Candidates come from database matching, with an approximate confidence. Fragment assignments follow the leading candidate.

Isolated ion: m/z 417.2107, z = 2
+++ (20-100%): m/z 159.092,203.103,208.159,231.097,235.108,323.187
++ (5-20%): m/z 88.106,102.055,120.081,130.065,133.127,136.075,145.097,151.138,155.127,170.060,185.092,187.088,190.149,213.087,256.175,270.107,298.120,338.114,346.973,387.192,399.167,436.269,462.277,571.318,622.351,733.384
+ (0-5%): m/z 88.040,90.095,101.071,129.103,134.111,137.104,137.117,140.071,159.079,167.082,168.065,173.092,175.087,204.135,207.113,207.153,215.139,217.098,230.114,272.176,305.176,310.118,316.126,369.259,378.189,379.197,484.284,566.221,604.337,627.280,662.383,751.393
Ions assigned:
mz,ion
155.127,y1+
256.175,y2+
369.259,y3+
484.284,y4+
571.318,y5+
137.117,y1-H2O+
88.040,a1+
235.108,a2+
120.081,F immonium
Proposed peptide: DFSDITK[+8.0142] (85%); another sequence or form (15%)
Mods: a heavy SILAC label on K7
Precursor mass error: +1.3 ppm
From protein: Nucleolar RNA helicase 2 (DDX21, Q9NR30)
Position in protein: 279-285
Taxon: Homo sapiens
Stretches of unproven order: D1-F2

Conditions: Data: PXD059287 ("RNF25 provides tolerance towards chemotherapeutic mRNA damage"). Biological source: Homo sapiens. Sample conditions: strain: HAP1; material: cells; dose: 5 µM; time: 4 hours; extract: diGly (ubiquitin remnant) peptide enrichment. Proteins were digested with trypsin. Instrument: Q Exactive Plus, HCD.